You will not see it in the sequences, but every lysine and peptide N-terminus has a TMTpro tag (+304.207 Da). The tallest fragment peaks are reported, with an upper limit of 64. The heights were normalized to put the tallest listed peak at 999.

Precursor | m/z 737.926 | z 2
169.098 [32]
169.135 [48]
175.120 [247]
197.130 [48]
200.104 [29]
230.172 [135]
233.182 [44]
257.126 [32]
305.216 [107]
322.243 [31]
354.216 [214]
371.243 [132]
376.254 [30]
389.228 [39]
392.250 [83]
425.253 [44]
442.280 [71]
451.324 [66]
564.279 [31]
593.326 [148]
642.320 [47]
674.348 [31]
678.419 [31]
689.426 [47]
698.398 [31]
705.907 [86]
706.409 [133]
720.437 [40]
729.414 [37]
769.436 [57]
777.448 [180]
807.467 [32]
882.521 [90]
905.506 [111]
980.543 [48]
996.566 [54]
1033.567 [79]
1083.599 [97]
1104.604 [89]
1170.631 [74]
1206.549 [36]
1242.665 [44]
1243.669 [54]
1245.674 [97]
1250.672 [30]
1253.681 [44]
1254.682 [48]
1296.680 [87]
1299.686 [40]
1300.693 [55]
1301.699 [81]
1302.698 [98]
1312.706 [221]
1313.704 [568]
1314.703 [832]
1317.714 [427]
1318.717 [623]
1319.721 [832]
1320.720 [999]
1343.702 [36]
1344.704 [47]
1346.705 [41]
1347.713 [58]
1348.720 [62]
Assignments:
175.120,y(1)
371.243,y(3)
442.280,y(4)
698.398,y(6)
769.436,y(7)
882.521,y(8)
996.566,y(9)
1083.599,y(10)
392.250,b(1)
593.326,b(3)
706.409,b(4)
777.448,b(5)
905.506,b(6)
1033.567,b(7)
1104.604,b(8)
354.216,y(3)-17
425.253,y(4)-17
678.419,a(4)
729.414,p-17^2
305.216,cleaved tag
Best candidate: SSNLAQQAPVR, probability 99%
Modifications: only the fixed ones
Chemical formula: C56[13C]7H108N18[15N]2O20
Calculated monoisotopic mass: 1473.8224 Da
Bonds covered: 9 of 10
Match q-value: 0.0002
Protein match: Protein MTSS 1 (Mtss1, Q8R1S4)
Location: 307-317
Measured neutral mass: 1473.837 Da
Residues whose order the peaks leave open: P9-V10

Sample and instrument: This one is from Mus musculus. Recorded for this sample: run type: fraction series; material: cerebellum; fraction: 54. Digestion enzyme: trypsin. These are HCD spectra acquired on Orbitrap Exploris 480.